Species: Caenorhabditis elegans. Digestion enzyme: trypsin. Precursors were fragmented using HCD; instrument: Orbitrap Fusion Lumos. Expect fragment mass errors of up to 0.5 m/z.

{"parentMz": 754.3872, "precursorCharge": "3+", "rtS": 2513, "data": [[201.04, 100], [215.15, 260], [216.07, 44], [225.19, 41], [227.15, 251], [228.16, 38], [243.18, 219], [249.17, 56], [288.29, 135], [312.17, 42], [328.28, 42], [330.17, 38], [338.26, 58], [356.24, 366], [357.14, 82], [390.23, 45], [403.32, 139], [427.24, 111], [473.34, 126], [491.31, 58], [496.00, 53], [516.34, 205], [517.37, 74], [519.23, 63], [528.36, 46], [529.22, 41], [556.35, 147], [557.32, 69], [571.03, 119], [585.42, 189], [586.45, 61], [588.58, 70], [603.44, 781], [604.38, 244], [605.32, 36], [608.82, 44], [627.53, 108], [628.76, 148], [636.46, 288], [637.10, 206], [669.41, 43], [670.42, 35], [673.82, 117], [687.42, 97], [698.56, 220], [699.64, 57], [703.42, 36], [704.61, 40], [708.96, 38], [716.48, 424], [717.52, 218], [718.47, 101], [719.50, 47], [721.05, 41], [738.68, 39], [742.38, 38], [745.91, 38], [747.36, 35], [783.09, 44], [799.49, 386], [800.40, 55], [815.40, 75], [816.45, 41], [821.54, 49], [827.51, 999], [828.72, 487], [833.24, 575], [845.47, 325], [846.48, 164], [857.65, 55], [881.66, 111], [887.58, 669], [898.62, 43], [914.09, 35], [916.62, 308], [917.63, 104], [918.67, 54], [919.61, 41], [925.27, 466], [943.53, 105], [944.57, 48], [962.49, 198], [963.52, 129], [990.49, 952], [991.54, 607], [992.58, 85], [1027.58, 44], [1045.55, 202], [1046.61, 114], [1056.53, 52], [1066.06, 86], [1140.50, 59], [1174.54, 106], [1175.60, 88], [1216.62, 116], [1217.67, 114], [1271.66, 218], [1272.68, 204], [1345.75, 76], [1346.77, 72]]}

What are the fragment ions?
288.29 -> y2; 403.32 -> y3; 516.34 -> y4; 517.37 -> y4 isotope; 585.42 -> b4 or y5-H2O; 603.44 -> y5; 604.38 -> y5 isotope; 608.82 -> b9 2+; 627.53 -> y11-H2O 2+; 636.46 -> y11 2+; 673.82 -> b10 2+; 716.48 -> y6; 717.52 -> y6 isotope; 799.49 -> a6; 827.51 -> b6; 845.47 -> y7; 846.48 -> y7 isotope; 898.62 -> y8-H2O; 916.62 -> y8; 917.63 -> y8 isotope; 962.49 -> a7; 990.49 -> b7; 991.54 -> b7 isotope; 1027.58 -> y9-H2O; 1045.55 -> y9; 1046.61 -> y9 isotope; 1174.54 -> y10; 1175.60 -> y10 isotope; 1216.62 -> b9; 1271.66 -> y11; 1272.68 -> y11 isotope; 1345.75 -> b10; 1346.77 -> b10 isotope

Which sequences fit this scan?
RIWELEYPEEAEISLDRL [almost certain]

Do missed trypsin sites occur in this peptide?
2, on the C-terminal side of R1 and R17.

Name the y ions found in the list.
y2, y3, y4, y5, y6, y7, y8, y9, y10 and y11.

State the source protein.
Protein unc-87 (unc-87, P37806), residues 548 to 565.

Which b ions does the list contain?
b6, b7, b9 and b10.